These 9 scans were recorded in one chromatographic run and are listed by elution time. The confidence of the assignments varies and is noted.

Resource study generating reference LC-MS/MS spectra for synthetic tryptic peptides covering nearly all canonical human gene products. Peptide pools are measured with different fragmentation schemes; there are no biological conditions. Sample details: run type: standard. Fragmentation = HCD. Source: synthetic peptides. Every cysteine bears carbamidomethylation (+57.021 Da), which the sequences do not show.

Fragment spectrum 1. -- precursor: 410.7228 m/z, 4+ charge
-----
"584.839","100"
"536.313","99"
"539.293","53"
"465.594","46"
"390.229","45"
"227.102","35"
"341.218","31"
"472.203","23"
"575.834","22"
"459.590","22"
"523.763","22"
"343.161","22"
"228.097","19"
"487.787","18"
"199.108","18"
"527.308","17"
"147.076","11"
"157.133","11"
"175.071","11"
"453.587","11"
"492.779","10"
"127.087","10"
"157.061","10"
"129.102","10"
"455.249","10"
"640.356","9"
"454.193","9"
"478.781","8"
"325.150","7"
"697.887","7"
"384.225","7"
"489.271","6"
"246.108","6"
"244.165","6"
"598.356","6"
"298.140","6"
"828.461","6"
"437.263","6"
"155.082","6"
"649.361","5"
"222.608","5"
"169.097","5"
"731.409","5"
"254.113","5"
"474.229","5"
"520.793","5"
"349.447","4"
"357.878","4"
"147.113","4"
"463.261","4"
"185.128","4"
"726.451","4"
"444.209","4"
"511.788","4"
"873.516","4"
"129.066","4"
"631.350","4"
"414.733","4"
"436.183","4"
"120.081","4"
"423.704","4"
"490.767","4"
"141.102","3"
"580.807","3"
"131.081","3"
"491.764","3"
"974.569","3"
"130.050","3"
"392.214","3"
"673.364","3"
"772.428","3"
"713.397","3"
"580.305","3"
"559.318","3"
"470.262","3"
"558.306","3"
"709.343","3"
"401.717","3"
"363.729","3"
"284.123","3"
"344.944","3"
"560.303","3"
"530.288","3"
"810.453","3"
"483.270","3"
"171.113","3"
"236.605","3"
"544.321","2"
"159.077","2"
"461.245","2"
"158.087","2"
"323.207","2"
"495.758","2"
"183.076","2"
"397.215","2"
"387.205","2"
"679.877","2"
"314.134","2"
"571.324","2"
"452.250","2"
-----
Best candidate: SSAPEPPTFKKEPPK
Certainty: secure
Theoretical neutral mass: 1638.8617 Da
Precursor error: +0.2 ppm
Intensity explained: 70%
Explained peaks:
  120.081 imm F
  129.102 y1-H2O
  131.081 internal SA-CO
  141.102 internal AP-CO
  147.076 a2
  147.113 y1
  157.061 b2-H2O
  159.077 internal SA
  169.097 internal AP
  171.113 y3++
  175.071 b2
  199.108 internal PT
  227.102 internal PE
  228.097 b3-H2O
  244.165 y2
  246.108 b3
  298.140 internal APE
  323.207 y3-H2O
  325.150 b4-H2O
  341.218 y3
  343.161 b4
  349.447 y12++++
  357.878 y9+++
  363.729 y6++
  390.229 y10+++
  437.263 y7++
  444.209 a5
  452.250 y4-H2O
  454.193 b5-H2O
  465.594 y12+++
  470.262 y4
  472.203 b5
  478.781 y8-H2O++
  487.787 y8++
  489.271 y13+++
  527.308 y9-H2O++
  536.313 y9++
  571.324 internal PPTFK
  575.834 y10-H2O++
  584.839 y10++
  598.356 y5
  640.356 y11-H2O++
  649.361 y11++
  697.887 y12++
  726.451 y6
  731.409 internal PTFKKE
  873.516 y7
  974.569 y8

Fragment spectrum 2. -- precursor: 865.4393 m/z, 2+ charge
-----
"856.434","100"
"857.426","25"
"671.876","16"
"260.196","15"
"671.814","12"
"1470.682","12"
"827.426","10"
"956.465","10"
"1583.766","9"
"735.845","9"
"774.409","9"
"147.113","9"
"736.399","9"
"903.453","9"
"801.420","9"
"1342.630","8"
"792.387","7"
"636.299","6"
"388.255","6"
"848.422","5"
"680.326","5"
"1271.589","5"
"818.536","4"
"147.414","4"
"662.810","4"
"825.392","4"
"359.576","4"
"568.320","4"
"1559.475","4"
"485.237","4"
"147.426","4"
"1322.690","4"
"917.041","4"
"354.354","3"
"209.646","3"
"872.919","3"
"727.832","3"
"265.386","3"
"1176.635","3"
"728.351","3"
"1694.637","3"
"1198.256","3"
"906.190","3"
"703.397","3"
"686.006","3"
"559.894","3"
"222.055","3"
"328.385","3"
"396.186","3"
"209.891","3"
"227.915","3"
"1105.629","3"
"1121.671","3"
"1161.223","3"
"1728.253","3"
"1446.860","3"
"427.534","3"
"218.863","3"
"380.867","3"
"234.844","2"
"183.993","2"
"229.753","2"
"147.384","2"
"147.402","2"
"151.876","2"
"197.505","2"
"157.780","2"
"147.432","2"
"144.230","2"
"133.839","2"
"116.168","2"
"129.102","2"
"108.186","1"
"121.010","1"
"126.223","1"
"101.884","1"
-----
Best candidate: EEEARLVESNNAQIK
Certainty: secure
Theoretical neutral mass: 1728.8642 Da
Precursor error: -0.1 ppm
Intensity explained: 59%
Explained peaks:
  129.102 y1-H2O
  147.113 y1
  260.196 y2
  388.255 y3
  636.299 b11++
  662.810 b12-H2O++
  671.814 b12++
  671.876 y12++
  728.351 b6
  735.845 b13++
  736.399 y13++
  774.409 y7
  792.387 b14++
  827.426 b7
  856.434 parent-H2O++
  903.453 y8
  956.465 b8
  1271.589 b11
  1342.630 b12
  1470.682 b13
  1583.766 b14

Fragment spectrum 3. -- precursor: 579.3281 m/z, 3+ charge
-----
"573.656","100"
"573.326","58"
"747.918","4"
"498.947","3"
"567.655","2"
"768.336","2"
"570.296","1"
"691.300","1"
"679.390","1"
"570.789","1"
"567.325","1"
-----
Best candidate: QLHEEVNLLKSNIAK
Certainty: uncertain
Explained peaks:
  498.947 y13+++
  573.326 parent-H2O+++
  573.656 parent-NH3+++
  679.390 y12++
  747.918 y13++

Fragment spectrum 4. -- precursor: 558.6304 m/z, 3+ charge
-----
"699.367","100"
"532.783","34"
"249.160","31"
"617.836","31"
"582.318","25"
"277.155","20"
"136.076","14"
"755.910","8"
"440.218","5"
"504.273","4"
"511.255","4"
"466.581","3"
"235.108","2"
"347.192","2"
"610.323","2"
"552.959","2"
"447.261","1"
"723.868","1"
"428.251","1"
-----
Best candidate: YLYAVGGYTRLQGGR
Certainty: probable
Theoretical neutral mass: 1672.8685 Da
Precursor error: +0.5 ppm
Intensity explained: 98%
Explained peaks:
  136.076 imm Y
  235.108 internal YA
  249.160 a2
  277.155 b2
  440.218 b3
  447.261 internal LYAV
  466.581 y13+++
  504.273 y9++
  511.255 b4
  532.783 y10++
  552.959 parent-NH3+++
  582.318 y11++
  610.323 b5
  617.836 y12++
  699.367 y13++
  755.910 y14++

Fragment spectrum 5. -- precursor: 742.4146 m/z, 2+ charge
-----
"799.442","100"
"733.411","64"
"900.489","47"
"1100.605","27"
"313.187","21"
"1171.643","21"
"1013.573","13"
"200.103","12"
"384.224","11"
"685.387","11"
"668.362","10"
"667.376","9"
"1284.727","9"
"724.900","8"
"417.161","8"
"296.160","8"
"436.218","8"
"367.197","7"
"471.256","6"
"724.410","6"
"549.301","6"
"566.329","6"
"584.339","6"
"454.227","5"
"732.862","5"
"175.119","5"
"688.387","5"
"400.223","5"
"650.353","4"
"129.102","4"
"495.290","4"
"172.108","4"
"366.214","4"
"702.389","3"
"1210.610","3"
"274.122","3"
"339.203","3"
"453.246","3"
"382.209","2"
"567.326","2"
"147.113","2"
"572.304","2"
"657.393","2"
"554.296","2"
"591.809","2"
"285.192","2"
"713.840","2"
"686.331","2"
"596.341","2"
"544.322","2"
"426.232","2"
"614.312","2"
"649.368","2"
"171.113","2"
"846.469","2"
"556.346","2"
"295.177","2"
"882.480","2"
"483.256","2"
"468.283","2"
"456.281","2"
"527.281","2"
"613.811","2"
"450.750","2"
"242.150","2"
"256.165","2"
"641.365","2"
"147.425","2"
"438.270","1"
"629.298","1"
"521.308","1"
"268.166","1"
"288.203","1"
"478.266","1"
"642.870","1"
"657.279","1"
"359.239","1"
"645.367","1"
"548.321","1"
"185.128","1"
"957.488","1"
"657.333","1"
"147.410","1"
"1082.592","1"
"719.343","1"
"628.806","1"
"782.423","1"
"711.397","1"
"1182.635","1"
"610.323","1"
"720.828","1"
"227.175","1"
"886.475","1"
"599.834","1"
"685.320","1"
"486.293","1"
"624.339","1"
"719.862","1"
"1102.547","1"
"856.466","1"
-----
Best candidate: QALASLTPGTGQALR
Certainty: secure
Theoretical neutral mass: 1482.8154 Da
Precursor error: -0.5 ppm
Intensity explained: 75%
Explained peaks:
  172.108 a2
  175.119 y1
  185.128 internal AL
  200.103 b2
  256.165 internal ALA
  285.192 a3
  288.203 y2
  295.177 b3-H2O
  296.160 b3-NH3
  313.187 b3
  359.239 y3
  366.214 b4-H2O
  367.197 b4-NH3
  384.224 b4
  400.223 y8++
  450.750 y9++
  453.246 b5-H2O
  454.227 b5-NH3
  471.256 b5
  544.322 y5
  556.346 a6
  566.329 b6-H2O
  584.339 b6
  642.870 y13++
  645.367 y6
  657.393 a7
  667.376 b7-H2O
  668.362 b7-NH3
  685.387 b7
  702.389 y7
  733.411 parent-H2O++
  799.442 y8
  882.480 y9-H2O
  900.489 y9
  1013.573 y10
  1082.592 y11-H2O
  1100.605 y11
  1171.643 y12
  1284.727 y13

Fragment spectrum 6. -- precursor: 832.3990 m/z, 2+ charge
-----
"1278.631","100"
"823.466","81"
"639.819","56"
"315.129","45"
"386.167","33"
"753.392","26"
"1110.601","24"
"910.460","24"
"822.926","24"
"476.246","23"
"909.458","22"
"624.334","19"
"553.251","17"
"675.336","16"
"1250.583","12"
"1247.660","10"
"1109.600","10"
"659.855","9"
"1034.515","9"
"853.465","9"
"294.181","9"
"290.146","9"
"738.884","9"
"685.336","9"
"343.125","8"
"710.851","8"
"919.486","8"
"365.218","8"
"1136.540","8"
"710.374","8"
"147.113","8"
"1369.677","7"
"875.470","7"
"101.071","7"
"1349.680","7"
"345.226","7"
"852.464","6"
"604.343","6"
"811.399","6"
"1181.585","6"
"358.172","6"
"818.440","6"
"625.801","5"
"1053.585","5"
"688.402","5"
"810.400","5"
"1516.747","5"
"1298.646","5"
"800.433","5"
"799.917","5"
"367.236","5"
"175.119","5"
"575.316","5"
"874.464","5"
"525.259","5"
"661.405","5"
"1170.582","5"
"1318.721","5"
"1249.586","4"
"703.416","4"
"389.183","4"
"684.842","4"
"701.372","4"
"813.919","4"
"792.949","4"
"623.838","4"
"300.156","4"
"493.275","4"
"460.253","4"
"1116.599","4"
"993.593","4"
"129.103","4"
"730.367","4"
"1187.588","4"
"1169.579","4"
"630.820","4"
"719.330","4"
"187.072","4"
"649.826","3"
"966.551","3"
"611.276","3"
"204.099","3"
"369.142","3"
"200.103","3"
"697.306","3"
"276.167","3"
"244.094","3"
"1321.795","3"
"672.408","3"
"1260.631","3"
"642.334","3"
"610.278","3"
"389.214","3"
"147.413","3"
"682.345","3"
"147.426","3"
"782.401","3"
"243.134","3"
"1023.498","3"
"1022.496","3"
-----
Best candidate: ADQAPFDTDVNTLTR
Certainty: secure
Theoretical neutral mass: 1662.7849 Da
Precursor error: -0.9 ppm
Intensity explained: 36%
Explained peaks:
  101.071 imm Q
  175.119 y1
  187.072 b2
  276.167 y2
  315.129 b3
  358.172 a4
  369.142 b4-NH3
  386.167 b4
  460.253 y8++
  604.343 y5
  630.820 y11-H2O++
  639.819 y11++
  675.336 y12++
  703.416 y6
  730.367 y13-H2O++
  800.433 y7-H2O
  818.440 y7
  919.486 y8
  1034.515 y9
  1181.585 y10
  1260.631 y11-H2O
  1278.631 y11
  1349.680 y12

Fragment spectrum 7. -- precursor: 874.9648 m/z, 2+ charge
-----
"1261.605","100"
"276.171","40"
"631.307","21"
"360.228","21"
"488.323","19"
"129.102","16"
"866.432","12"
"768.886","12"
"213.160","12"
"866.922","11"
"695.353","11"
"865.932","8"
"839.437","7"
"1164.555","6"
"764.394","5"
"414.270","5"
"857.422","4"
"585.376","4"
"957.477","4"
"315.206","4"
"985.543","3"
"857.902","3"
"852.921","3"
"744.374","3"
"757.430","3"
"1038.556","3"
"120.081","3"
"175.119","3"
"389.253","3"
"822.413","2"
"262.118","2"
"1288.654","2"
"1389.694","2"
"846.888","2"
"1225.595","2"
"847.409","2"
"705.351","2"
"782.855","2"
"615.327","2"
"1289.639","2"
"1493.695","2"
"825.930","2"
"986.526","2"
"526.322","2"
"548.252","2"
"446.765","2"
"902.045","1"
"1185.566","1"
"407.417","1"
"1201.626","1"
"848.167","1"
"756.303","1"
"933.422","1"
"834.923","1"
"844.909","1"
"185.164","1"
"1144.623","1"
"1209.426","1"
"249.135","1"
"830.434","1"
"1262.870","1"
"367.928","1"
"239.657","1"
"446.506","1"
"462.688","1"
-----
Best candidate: VLFKPPTSDAEFLER
Certainty: probable
Theoretical neutral mass: 1747.9145 Da
Precursor error: +0.3 ppm
Intensity explained: 67%
Explained peaks:
  120.081 imm F
  175.119 y1
  185.164 a2
  213.160 b2
  276.171 internal FK
  360.228 b3
  389.253 internal LFK
  488.323 b4
  585.376 b5
  631.307 y11++
  695.353 y12++
  764.394 y6
  768.886 y13++
  985.543 b9
  1038.556 b10-H2O
  1164.555 y10
  1261.605 y11
  1389.694 y12

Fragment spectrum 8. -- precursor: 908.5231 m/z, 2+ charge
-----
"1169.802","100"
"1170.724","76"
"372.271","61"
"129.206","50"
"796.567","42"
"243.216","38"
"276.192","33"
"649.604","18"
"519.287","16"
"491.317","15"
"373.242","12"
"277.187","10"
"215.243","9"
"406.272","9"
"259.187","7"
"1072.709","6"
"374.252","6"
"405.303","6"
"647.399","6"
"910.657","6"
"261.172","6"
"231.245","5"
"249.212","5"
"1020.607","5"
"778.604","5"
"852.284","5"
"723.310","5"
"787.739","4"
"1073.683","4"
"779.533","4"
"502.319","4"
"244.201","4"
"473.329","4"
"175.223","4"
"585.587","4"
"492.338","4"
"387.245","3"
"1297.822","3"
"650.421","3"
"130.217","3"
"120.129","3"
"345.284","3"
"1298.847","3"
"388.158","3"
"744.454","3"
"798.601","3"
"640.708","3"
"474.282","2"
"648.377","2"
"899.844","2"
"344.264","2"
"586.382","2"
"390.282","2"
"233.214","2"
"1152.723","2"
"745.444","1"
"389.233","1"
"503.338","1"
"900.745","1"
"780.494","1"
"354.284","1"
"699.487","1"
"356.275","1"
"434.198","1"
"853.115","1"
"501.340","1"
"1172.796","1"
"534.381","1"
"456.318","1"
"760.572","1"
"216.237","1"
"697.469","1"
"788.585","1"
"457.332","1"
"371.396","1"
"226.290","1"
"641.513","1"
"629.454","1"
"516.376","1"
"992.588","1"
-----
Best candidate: IEEFKPYIPLIQGLR
Certainty: uncertain
Explained peaks:
  1297.822 y11

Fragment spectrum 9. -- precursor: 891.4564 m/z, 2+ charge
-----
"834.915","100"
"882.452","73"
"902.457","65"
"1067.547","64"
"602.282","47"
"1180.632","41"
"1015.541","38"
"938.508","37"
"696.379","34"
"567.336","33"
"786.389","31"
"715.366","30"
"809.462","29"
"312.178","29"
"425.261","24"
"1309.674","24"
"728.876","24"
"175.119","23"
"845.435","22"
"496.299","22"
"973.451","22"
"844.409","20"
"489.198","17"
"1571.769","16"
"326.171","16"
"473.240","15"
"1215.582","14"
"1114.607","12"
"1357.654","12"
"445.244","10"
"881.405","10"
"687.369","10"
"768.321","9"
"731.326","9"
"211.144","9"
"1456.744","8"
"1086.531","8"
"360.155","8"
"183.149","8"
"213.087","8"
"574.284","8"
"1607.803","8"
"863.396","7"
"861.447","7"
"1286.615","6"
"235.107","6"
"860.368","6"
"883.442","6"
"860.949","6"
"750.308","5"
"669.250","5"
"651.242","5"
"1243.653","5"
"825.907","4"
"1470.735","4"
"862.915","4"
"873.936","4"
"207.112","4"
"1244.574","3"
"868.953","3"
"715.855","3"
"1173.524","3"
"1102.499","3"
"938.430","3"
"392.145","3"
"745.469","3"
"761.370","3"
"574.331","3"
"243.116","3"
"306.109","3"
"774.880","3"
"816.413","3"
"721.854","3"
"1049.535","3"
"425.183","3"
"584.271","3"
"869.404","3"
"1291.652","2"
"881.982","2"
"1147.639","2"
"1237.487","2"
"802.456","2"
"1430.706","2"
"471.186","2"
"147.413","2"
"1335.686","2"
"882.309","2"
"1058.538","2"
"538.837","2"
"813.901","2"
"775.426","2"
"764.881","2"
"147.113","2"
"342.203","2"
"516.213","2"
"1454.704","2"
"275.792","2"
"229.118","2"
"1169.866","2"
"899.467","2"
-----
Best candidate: LPDFEIEELEAALHR
Certainty: secure
Theoretical neutral mass: 1780.8996 Da
Precursor error: -0.7 ppm
Intensity explained: 74%
Explained peaks:
  175.119 y1
  183.149 a2
  211.144 b2
  213.087 internal PD
  312.178 y2
  326.171 b3
  360.155 internal PDF
  392.145 internal DFE
  425.261 y3
  445.244 a4
  473.240 b4
  489.198 internal PDFE
  496.299 y4
  567.336 y5
  574.284 a5
  584.271 b5-H2O
  602.282 b5
  687.369 a6
  696.379 y6
  715.366 b6
  728.876 y12++
  731.326 internal PDFEIE
  786.389 y13++
  809.462 y7
  816.413 a7
  825.907 y14-H2O++
  834.915 y14++
  844.409 b7
  882.452 parent-H2O++
  938.508 y8
  973.451 b8
  1049.535 y9-H2O
  1058.538 a9
  1067.547 y9
  1086.531 b9
  1180.632 y10
  1215.582 b10
  1286.615 b11
  1309.674 y11
  1357.654 b12
  1456.744 y12
  1470.735 b13
  1571.769 y13
  1607.803 b14